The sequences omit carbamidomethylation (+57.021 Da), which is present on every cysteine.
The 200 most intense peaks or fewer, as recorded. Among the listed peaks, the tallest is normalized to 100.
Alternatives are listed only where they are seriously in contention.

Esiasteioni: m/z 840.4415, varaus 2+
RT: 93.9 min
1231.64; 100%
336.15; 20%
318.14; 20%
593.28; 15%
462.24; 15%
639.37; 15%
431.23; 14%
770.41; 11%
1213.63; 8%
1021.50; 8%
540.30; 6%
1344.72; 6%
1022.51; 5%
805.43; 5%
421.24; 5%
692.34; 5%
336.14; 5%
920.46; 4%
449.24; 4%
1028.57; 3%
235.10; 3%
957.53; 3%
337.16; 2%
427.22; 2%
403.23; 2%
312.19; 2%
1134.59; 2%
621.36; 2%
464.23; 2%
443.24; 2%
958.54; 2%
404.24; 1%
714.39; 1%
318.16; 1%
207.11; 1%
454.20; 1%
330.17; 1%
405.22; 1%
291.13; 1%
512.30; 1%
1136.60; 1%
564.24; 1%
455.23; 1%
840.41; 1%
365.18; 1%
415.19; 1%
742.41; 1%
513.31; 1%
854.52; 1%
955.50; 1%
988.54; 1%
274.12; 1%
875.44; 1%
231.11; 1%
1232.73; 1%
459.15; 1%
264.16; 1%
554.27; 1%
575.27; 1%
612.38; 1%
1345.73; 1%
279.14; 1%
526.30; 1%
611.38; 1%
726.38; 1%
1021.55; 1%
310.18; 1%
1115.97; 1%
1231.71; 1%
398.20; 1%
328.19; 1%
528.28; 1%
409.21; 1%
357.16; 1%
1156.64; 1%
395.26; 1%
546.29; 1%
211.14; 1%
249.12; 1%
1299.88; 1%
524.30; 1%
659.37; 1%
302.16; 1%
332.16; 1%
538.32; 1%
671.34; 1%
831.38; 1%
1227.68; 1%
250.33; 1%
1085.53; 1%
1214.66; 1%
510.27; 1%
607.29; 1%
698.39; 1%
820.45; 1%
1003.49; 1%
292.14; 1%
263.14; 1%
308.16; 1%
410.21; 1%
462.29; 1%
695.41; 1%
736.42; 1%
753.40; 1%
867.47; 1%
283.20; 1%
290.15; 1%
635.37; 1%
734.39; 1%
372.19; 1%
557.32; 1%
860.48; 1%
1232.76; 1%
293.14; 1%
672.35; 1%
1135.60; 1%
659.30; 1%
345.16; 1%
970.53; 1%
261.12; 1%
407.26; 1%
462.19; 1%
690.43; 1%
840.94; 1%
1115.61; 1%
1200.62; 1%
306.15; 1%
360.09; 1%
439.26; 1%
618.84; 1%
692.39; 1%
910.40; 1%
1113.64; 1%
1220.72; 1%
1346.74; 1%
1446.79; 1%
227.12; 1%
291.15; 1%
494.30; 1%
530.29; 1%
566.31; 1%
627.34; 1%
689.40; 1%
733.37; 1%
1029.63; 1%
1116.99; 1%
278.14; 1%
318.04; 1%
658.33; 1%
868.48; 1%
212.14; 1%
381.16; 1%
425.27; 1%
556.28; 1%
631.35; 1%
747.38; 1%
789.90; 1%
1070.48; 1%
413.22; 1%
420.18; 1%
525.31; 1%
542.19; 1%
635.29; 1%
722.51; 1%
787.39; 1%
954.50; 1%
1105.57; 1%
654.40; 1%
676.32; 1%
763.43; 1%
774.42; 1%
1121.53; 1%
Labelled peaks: y11 = 1231.64 | b3 = 336.15 | b3-H2O = 318.14 | y5 = 593.28 | y4 = 462.24 | int PLTDLV = 639.37 | b4-H2O = 431.23 | y11-H2O = 1213.63 | y9 = 1021.50 | int PLTDL = 540.30 | y12 = 1344.72 | y9 M+1 = 1022.51 | y7 = 805.43 | a4 = 421.24 | y6 = 692.34 | y8 = 920.46 | b4 = 449.24 | b2 = 235.10 | int PLTD = 427.22 | int TIP = 312.19 | y10 = 1134.59 | y13-H2O^2 = 714.39 | a2 = 207.11 | int LTD = 330.17 | y3 = 365.18 | b7-H2O = 742.41 | b9 = 988.54 | b8 = 875.44 | y5-H2O = 575.27 | y12 M+1 = 1345.73 | int DLV = 328.19 | b5-H2O = 528.28 | b5 = 546.29 | int IP = 211.14 | int FT = 249.12 | b6 = 659.37 | y9-H2O = 1003.49 | a3 = 308.16 | y10 M+1 = 1135.60 | b9-H2O = 970.53 | y2-NH3 = 261.12 | b11-H2O = 1200.62 | y12 M+2 = 1346.74 | int TIPL = 425.27
Proposed peptides:
- SFTIPLTDLVMPSMK (0.99)
PTMs: none
Chemical formula: C76H126N16O22S2

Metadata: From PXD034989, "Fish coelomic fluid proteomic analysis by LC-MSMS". The digestion used trypsin. Analysis was carried out on timsTOF Pro.